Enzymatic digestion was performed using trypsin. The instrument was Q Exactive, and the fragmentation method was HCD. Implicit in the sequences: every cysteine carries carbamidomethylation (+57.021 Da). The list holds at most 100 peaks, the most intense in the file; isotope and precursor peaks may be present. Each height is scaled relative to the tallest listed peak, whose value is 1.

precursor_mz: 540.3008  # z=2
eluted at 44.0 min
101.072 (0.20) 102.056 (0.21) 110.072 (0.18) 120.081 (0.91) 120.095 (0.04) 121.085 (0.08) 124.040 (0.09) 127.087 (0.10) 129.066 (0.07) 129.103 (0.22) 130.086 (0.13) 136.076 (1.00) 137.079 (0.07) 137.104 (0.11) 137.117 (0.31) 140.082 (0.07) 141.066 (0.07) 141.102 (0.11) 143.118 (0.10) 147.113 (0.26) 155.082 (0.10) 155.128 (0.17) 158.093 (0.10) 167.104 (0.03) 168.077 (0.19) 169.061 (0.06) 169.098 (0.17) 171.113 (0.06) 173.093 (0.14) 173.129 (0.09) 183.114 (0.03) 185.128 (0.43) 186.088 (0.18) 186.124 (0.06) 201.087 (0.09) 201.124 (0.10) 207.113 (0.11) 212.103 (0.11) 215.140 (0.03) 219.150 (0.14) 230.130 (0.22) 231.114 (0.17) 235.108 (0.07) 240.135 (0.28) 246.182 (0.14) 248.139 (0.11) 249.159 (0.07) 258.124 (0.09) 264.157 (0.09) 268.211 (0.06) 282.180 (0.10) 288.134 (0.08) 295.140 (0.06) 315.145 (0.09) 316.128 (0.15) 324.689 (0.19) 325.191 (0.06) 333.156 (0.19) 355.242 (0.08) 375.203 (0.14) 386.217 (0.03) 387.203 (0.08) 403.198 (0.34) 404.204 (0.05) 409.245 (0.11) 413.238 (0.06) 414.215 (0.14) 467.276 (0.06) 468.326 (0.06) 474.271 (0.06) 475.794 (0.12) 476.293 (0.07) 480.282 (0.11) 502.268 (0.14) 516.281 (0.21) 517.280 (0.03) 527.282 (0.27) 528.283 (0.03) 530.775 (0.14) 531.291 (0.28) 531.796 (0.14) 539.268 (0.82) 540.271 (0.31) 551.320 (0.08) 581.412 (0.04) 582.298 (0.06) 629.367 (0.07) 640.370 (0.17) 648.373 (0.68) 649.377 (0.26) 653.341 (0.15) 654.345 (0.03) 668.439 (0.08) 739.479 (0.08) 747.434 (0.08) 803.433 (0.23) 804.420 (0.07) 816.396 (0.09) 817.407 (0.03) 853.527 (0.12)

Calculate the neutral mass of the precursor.
1078.587 Da [(m/z − 1.00728) × 2].

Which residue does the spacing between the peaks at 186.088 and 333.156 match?
The residue mass of phenylalanine (F) is 147.068, which matches the gap of 147.068.

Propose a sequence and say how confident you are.
QGFVPAAYVK (99%)

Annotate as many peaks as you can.
- y_1, 147.113
- y_2, 246.182
- y_3, 409.245
- y_4, 480.282
- y_5, 551.320
- y_6, 648.373
- y_6++, 324.689
- y_7, 747.434
- b_2, 186.088
- b_3, 333.156
- y_1-H2O, 129.103
- y_1-NH3, 130.086
- b_2-H2O, 168.077
- b_2-NH3, 169.061
- b_3-H2O, 315.145
- b_3-NH3, 316.128
- b_4-H2O, 414.215
- b_7-H2O, 653.341
- a_1, 101.072
- a_2, 158.093
- precursor-H2O++, 531.291
- internal PA-CO, 141.102
- internal PA, 169.098
- internal AY-CO, 207.113
- internal AY, 235.108
- internal PAA, 240.135
- internal PAAY, 403.198
- internal PAAYV, 502.268
- immonium F, 120.081
- immonium Y, 136.076
- immonium F 13C, 121.085
- immonium Y 13C, 137.079
- y_6++ 13C, 325.191
- internal PAAY 13C, 404.204
- precursor-H2O++ 13C, 531.796
- y_6 13C, 649.377
- b_7-H2O 13C, 654.345

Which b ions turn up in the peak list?
b2 and b3.

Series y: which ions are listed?
y1, y2, y3, y4, y5, y6 and y7.